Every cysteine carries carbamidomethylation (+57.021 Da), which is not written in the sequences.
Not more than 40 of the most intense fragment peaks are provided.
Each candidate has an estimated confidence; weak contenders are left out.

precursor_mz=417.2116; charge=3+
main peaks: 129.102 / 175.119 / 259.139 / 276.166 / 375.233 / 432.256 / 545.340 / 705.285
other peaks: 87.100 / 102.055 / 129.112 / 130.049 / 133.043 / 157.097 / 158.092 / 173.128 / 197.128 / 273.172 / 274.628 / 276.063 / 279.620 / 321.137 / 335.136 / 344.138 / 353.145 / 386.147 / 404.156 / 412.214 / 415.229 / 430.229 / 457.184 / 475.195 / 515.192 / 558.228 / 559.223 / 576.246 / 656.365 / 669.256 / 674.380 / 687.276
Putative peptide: CDKATEIGVTR, probability 99%
Formula: C50H88N16O19S | Precursor error: -0.2 ppm | Matched intensity: 91% | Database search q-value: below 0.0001 | Source protein: Chitin-binding type-2 domain-containing protein (100122740, A0A7M7HDI1) | Residues: 62-72 | Protein's organism: Nasonia vitripennis | Observed mass: 1248.613 Da | Order not shown by the fragments: C1-D2
Matched peaks: y_1+ at 175.119 | y_2+ at 276.166 | y_3+ at 375.233 | y_4+ at 432.256 | y_5+ at 545.340 | y_5++ at 273.172 | y_6+ at 674.380 | b_2+ at 276.063 | b_3+ at 404.156 | b_4+ at 475.195 | b_5+ at 576.246 | b_6+ at 705.285 | b_6++ at 353.145 | y_1-NH3+ at 158.092 | y_2-NH3+ at 259.139 | y_4-NH3+ at 415.229 | y_6-H2O+ at 656.365 | b_3-H2O+ at 386.147 | b_4-H2O+ at 457.184 | b_5-H2O+ at 558.228 | b_5-NH3+ at 559.223 | b_5-H2O++ at 279.620 | b_6-H2O+ at 687.276 | b_6-H2O++ at 344.138 | a_1+ at 133.043 | internal GV-CO at 129.102 | internal GV at 157.097 | internal KATE at 430.229 | imm(E) at 102.055 | imm(R) at 129.112

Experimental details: Material from Nasonia vitripennis was analysed. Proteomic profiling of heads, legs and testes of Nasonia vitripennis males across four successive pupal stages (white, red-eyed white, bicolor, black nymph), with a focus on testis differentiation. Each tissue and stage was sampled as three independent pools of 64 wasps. Protein digestion was performed with trypsin. Acquisition was done on Q Exactive HF.